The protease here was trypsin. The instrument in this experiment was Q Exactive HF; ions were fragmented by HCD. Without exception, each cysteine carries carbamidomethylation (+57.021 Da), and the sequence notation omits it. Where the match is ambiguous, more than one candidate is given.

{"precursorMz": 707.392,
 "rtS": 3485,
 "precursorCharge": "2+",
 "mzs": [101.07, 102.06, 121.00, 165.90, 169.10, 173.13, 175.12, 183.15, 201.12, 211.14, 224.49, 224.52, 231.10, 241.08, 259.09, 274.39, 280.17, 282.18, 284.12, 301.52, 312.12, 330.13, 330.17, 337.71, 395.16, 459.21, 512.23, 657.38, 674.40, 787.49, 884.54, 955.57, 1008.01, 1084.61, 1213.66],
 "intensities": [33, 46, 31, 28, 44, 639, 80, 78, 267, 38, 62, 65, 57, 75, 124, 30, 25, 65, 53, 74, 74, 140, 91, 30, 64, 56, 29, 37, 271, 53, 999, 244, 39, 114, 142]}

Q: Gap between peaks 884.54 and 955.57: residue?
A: The residue matching the gap of 71.03 is alanine (A), residue mass 71.04.

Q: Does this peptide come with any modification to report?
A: No modification to report.

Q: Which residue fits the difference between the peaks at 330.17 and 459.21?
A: The interval measures 129.04 and matches glutamate (E), residue mass 129.04.

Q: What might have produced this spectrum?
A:
- TVEEAPLPALFAR, 99%

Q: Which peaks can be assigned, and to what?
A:
102.06,imm. E
169.10,internal AP
173.13,a2
175.12,y1
183.15,internal PL-CO
201.12,b2
211.14,internal PL
231.10,internal EE-CO
241.08,internal EE-H2O
259.09,internal EE
282.18,internal APL
312.12,internal EEA-H2O
330.13,internal EEA
330.17,b3
337.71,y6^2+
459.21,b4
512.23,b5-H2O
657.38,y6-NH3
674.40,y6
787.49,y7
884.54,y8
955.57,y9
1084.61,y10
1213.66,y11

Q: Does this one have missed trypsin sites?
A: None.

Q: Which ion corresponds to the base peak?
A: Ion: y8. m/z: 884.54. Corresponds to the last 8 residues (PLPALFAR), charge 1+.

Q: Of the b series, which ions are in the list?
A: b2, b3 and b4.